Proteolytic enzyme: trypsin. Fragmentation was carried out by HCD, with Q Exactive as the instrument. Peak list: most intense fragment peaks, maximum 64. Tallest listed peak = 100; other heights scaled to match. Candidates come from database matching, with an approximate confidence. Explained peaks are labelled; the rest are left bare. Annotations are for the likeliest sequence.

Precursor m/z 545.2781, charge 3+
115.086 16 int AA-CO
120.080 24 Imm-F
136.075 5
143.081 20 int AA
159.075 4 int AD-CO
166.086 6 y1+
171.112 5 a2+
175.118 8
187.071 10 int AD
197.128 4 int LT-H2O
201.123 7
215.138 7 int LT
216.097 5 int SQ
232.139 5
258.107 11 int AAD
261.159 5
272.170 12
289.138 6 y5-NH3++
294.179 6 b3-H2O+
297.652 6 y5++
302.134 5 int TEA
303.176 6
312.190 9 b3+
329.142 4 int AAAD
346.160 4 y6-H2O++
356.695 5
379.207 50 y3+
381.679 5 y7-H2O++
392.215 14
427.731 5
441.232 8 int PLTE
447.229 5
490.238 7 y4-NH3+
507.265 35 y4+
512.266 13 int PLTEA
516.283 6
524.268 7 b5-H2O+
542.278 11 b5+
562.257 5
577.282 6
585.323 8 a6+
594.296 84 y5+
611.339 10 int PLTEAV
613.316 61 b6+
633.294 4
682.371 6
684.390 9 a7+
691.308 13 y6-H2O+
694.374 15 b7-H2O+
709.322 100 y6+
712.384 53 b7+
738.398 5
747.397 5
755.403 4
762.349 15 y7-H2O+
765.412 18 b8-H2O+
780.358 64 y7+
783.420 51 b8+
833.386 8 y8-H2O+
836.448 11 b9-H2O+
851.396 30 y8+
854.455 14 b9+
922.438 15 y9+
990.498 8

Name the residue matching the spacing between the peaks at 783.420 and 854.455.
Between the peaks lies a gap of 71.035, matching alanine (A), for which the residue mass is 71.037.

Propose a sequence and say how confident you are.
#1 TPLTEAVAAADSQGRF (firm)

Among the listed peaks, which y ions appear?
y1, y3, y4, y5, y6, y7, y8 and y9.

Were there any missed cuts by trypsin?
Uncut after R15; total 1.

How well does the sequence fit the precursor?
m/z (calc) = 545.2775; error = +1.1 ppm.

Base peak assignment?
m/z 709.322: y6+, the last 6 residues (DSQGRF), charge 1+.